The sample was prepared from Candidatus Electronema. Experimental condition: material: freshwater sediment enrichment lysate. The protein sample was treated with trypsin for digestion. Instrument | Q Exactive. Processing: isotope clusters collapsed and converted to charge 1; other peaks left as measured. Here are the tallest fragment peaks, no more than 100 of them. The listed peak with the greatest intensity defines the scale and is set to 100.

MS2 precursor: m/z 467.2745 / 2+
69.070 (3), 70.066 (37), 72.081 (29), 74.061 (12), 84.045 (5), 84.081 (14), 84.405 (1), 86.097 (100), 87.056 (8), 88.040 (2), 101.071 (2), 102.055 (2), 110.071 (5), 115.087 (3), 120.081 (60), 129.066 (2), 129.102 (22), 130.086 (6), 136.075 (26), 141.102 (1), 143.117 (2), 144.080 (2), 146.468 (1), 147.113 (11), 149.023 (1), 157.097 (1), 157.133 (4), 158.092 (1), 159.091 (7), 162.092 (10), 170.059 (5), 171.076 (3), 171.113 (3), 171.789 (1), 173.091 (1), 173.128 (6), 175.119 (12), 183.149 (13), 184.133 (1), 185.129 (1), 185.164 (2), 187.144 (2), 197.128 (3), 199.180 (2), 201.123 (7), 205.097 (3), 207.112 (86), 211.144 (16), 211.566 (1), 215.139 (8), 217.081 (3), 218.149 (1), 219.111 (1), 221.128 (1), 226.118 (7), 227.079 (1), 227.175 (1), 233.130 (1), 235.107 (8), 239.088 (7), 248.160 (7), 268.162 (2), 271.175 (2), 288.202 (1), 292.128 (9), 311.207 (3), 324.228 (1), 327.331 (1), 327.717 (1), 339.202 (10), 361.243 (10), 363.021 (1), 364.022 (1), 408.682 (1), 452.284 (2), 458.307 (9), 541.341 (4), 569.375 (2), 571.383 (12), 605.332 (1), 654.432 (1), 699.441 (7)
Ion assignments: {"86.097": "immonium L/I", "207.112": "a2", "120.081": "immonium F", "70.066": "immonium P", "129.102": "y1-H2O", "211.144": "int(PI)", "84.081": "immonium K-NH3", "183.149": "int(PI-CO)", "74.061": "immonium T", "571.383": "y5", "147.113": "y1", "361.243": "y3", "339.202": "int(GAPI)", "292.128": "b3", "235.107": "b2", "215.139": "int(IT)", "699.441": "y7", "248.160": "y2", "226.118": "int(GAP)", "130.086": "y1-NH3", "205.097": "int(FG)", "197.128": "int(IT-H2O)", "129.066": "int(GA)", "199.180": "int(II-CO)", "187.144": "int(IT-CO)", "101.071": "int(GA-CO)", "324.228": "int(PII)", "227.175": "int(II)"}
Top candidate: SFGAPIITK
Probability correct: 95%
Chemical formula: C44H72N10O12
Matched intensity: 69%
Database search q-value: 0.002
Protein match: Chaperonin GroEL (groEL, A0A521G0A1)
Protein positions: 43-51
Order not shown by the fragments: S1-F2, P5-I6